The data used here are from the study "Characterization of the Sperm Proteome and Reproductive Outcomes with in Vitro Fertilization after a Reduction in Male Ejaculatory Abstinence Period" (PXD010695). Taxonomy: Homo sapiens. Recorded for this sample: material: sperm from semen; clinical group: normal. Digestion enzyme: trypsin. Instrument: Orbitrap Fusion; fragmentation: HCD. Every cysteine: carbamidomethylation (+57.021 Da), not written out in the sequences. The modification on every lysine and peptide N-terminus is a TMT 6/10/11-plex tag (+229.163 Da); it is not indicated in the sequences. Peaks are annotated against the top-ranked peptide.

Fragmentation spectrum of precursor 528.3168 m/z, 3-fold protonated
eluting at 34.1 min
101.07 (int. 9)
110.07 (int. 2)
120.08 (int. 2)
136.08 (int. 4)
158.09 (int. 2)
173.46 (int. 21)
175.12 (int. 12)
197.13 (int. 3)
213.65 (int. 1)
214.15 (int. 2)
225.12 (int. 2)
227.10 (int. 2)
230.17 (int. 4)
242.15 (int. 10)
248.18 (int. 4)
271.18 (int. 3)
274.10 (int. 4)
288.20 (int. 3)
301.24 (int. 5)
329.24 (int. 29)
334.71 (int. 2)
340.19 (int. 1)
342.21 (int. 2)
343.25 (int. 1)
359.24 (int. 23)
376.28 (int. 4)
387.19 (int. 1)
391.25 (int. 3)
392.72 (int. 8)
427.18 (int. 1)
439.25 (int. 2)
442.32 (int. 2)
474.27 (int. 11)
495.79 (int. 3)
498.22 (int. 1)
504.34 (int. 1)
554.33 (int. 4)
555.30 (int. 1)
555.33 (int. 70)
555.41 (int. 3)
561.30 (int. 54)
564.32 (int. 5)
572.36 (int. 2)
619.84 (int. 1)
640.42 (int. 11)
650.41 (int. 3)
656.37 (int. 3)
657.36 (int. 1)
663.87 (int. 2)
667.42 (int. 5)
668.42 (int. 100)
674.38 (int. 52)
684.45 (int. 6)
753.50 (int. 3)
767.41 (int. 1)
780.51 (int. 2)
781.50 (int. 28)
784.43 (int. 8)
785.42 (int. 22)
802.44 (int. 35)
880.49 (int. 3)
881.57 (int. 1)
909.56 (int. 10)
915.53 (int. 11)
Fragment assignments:
101.07,imm. Q
158.09,y1-NH3
175.12,y1
214.15,internal LQ-CO
227.10,internal PE
230.17,whole tag
242.15,internal LQ
271.18,y2-NH3
274.10,internal SDA
288.20,y2
301.24,a1
329.24,b1
340.19,internal PEI
342.21,y3-NH3
359.24,y3
387.19,internal LSDA
392.72,y7-H2O++
474.27,y4
555.33,b3
561.30,y5
640.42,a4
650.41,b4-H2O
656.37,y6-H2O
657.36,y6-NH3
668.42,b4
674.38,y6
753.50,a5
781.50,b5
784.43,y7-H2O
785.42,y7-NH3
802.44,y7
909.56,b6
915.53,y8
Top candidate: VPEILQLSDALR (prob. 99%)
Calculated mass: 1581.9293 Da
Precursor mass error: -0.5 ppm
Backbone bonds with an ion: 10 of 11
Source protein: Cysteine--tRNA ligase, cytoplasmic (CARS1, P49589)
Location: 607-618
Species: Homo sapiens
Precursor neutral mass: 1581.929 Da
Residues the ladder does not order: P2-E3